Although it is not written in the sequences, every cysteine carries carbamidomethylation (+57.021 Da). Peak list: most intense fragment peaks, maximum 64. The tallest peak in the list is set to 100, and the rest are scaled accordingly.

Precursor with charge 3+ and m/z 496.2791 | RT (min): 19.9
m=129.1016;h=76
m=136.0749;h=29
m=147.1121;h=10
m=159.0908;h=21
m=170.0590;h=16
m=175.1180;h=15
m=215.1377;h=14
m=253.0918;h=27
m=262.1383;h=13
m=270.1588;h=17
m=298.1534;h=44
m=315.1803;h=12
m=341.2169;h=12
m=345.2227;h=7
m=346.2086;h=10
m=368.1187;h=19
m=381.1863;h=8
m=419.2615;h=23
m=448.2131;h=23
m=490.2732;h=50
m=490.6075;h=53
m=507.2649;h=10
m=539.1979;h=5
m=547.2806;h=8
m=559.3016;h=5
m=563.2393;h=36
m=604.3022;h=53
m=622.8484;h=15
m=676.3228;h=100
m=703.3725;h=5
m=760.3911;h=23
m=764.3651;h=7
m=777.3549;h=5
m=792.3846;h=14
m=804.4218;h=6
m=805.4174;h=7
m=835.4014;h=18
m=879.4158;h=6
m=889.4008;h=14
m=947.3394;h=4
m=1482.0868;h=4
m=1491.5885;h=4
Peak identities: y(1) +R = 175.1180 | y(3) +AV = 345.2227 | y(5) +SD = 547.2806 | y(6) +G = 604.3022 | y(7) +V = 703.3725 | y(8) +G = 760.3911 | y(12)^2+ = 622.8484 | a(2) = 215.1377 | parent-H2O^3+ = 490.2732 | parent-H2O^3+ iso1 = 490.6075
Rank 1: ELKDKLGVGSDAVR (confidence 99%)
Chemical formula: C63H111N19O22 | Precursor mass error: +0.2 ppm | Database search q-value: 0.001 | Protein match: Signal peptide peptidase SppA, 67K type (sppA, A0QSH0) | Location: 425-438 | Organism: Mycolicibacterium smegmatis | Neutral mass: 1485.815 Da | Order not shown by the fragments: E1-L2, K3-L6, S10-D11, A12-V13
Likely interfering peptide: WKIDGSER, 2+, precursor 495.75. Ions: b(2) = 315.1803 | y(4) = 448.2131 | y(5) = 563.2393 | y(6) = 676.3228 | y(7) = 804.4218

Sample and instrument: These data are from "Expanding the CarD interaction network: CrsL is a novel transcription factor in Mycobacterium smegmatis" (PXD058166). Sampled organism(s): Mycolicibacterium smegmatis. Experimental condition: material: cells; genotype: ApeB-FLAG; treatment: anhydrotetracycline induction; dose: 10 ng/mL anhydrotetracycline; time: stationary phase (24 h); medium: Middlebrook 7H9 with 0.2% glycerol and 0.05% Tween 80; extract: anti-FLAG immunoprecipitation eluate. Proteins were digested with trypsin. The instrument in this experiment was Orbitrap Fusion Lumos; ions were fragmented by HCD.